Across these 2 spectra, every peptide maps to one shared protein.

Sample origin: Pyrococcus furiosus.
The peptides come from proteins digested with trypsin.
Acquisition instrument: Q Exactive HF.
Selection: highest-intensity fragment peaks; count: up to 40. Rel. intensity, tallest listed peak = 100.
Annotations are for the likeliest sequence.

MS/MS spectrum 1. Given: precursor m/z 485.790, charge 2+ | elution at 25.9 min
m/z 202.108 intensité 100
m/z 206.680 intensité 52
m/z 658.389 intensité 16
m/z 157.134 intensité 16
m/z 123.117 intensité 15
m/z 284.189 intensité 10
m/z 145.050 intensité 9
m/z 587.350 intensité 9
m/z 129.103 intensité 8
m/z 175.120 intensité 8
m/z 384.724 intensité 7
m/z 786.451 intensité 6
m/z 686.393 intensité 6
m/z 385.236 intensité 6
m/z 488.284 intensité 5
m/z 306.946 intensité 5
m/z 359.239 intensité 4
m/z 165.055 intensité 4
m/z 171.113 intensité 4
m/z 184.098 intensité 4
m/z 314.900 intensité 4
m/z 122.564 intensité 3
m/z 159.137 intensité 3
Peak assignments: 175.120 y1 | 359.239 y3 | 488.284 y4 | 587.350 y5 | 658.389 y6 | 786.451 y7 | 384.724 y7-H2O(2+) | 157.134 a2
Putative IDs:
#1 ALQAVEIAR (confident, 99%)

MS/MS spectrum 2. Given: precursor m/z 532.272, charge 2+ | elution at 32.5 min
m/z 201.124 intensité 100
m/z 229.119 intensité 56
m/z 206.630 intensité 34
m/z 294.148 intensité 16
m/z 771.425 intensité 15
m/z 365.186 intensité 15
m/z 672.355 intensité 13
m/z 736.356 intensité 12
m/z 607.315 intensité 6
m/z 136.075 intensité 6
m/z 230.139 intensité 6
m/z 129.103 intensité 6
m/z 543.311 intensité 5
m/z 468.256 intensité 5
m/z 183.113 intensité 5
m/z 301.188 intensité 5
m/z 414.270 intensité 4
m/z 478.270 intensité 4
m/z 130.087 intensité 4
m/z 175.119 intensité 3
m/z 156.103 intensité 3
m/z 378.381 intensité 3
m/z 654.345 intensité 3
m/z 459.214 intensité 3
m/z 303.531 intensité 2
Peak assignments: 294.148 y2 | 365.186 y3 | 478.270 y4 | 607.315 y5 | 736.356 y6 | 229.119 b2 | 129.103 y1-H2O | 130.087 y1-NH3 | 301.188 y3-CH4SO | 414.270 y4-CH4SO | 543.311 y5-CH4SO | 672.355 y6-CH4SO | 771.425 y7-CH4SO | 201.124 a2
Putative IDs:
#1 DLVEEIAM[Oxidation]K (confident, 99%)

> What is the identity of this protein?
Large ribosomal subunit protein eL8 (rpl7ae, Q8U160).

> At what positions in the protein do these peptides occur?
ALQAVEIAR (19-27), DLVEEIAMK (109-117).

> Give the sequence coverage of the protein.
They cover 18 of 123 residues (15%).